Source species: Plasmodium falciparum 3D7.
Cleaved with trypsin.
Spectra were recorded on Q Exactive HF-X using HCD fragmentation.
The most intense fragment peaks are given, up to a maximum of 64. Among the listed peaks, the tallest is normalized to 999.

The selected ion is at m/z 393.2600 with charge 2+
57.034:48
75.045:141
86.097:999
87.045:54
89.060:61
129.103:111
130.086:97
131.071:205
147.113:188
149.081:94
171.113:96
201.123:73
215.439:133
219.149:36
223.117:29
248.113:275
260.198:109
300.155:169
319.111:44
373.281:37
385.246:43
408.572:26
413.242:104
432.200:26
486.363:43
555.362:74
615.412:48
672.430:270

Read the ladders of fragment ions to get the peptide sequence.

With a charge of 2+, the precursor at m/z 393.2600 amounts to 784.505 Da as a neutral molecule.

y series read C-terminus first; origin at water plus a proton (19.018):
y1 147.113: +128.095 = K
y2 260.198: +113.085 = L/I
y3 373.281: +113.083 = L/I
y4 486.363: +113.082 = L/I
y5 615.412: +129.049 = E
y6 672.430: +57.018 = G
From the end of the y ladder to the whole peptide (MH+): 113.08 = L/I

From the N-terminus, the b series, with one proton (1.007) as its origin:
b2 171.113: +170.106 = a gap (could be A + V, or G + L/I, in either order)
b3 300.155: +129.042 = E
b4 413.242: +113.087 = L/I
From the last b ion up to MH+ less water: 354.26 = unidentified residues

With a calculated mass of 784.506 Da, LGELLLK is the matched peptide. The steps do not tell L from I, so the letters chosen there are not shown by the ladders.

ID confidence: 98%
Interpreted peaks: 86.097 (L/I immonium); 129.103 (y1-H2O+); 130.086 (y1-NH3+); 147.113 (y1+); 171.113 (b2+); 260.198 (y2+); 300.155 (b3+); 373.281 (y3+); 385.246 (a4+); 413.242 (b4+); 486.363 (y4+); 615.412 (y5+); 672.430 (y6+)